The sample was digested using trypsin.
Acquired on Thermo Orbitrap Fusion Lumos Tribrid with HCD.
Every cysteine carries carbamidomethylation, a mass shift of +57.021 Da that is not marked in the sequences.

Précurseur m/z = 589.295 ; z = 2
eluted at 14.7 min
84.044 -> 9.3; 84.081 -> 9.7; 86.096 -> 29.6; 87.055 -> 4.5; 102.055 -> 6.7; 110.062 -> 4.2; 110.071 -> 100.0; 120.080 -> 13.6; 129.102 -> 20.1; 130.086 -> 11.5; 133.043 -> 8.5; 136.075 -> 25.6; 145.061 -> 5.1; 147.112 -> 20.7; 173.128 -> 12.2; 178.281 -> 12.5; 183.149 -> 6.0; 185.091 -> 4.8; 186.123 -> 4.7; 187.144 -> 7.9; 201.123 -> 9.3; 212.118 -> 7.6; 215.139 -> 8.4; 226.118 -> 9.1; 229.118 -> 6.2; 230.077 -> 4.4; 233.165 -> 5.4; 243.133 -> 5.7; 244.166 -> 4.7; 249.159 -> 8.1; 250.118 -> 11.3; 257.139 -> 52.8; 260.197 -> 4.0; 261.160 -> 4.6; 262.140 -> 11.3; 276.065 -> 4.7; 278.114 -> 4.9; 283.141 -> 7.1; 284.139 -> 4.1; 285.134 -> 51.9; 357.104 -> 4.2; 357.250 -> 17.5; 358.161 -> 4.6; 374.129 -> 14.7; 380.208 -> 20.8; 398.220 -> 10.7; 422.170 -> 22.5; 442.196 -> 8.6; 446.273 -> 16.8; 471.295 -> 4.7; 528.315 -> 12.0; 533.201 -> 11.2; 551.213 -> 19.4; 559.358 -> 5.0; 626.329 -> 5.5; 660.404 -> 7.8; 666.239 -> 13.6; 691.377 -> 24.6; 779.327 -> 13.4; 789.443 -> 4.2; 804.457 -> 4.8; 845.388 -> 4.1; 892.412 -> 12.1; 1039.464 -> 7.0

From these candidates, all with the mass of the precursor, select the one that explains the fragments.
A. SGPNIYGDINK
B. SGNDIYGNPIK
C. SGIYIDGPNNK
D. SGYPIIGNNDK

B, SGNDIYGNPIK. Matched b and y ion counts: 3 for A, 9 for B, 3 for C and 3 for D.

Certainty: 0.99
Explained peaks: 84.081 immonium K-NH3, 86.096 immonium L/I, 87.055 immonium N, 129.102 y1-H2O, 130.086 y1-NH3, 136.075 immonium Y, 145.061 b2, 147.112 y1, 260.197 y2, 357.104 b4-NH3, 357.250 y3, 374.129 b4, 471.295 y4, 528.315 y5, 691.377 y6, 804.457 y7